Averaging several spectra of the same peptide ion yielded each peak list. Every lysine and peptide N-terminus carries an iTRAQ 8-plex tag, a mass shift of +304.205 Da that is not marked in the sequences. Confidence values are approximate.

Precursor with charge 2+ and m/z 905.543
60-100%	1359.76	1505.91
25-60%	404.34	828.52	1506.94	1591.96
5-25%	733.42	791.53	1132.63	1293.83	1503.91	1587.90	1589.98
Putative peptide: VIESLGEVLDK (90%)
Mods: only the fixed ones; Intensity explained: 46%; Protein's organism: Arabidopsis thaliana
Ions assigned: 1359.76 [b10] | 404.34 [b1] | 828.52 [b5-H2O] | 1293.83 [y9] | 733.42 [b4]

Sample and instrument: Species: Arabidopsis thaliana. These are CID spectra. Low-resolution MS/MS; allow 0.5 m/z on fragment masses.